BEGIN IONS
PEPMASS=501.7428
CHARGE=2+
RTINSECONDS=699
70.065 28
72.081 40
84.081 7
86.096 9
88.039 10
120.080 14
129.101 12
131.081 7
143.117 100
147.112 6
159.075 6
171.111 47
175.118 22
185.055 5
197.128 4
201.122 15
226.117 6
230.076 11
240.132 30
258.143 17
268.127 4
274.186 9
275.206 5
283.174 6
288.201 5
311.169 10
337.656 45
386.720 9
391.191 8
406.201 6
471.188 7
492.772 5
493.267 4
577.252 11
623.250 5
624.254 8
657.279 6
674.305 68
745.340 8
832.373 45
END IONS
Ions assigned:
70.065: immonium P
72.081: immonium V
131.081: internal SA-CO
143.117: a2
159.075: internal SA
171.111: b2
175.118: y1
226.117: internal APG
240.132: b3-H2O
258.143: b3
311.169: b4-H2O
337.656: y6^2
391.191: y3
577.252: y5
657.279: y6-NH3
674.305: y6
745.340: y7
832.373: y8
Candidates:
#1 AVSAPGESER: 99%
Modified residues: none
Chemical formula: C40H67N13O17
Calculated monoisotopic mass: 1001.4778 Da
Precursor mass error: -6.7 ppm
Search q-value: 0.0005
Protein's organism: Nitrospira moscoviensis
Measured neutral mass: 1001.471 Da

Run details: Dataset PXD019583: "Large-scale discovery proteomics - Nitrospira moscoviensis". The sample was taken from Nitrospira moscoviensis. Sample details: run type: fraction series; strain: M-1; genome: NZ_CP011801.1; material: cells; medium: NOB mineral salts medium with nitrite; setting: membrane bioreactor, steady state; extract: soluble protein fraction, high pH reversed-phase fractionated; fraction: high pH fraction 1. Digest: trypsin. Instrument: Q Exactive.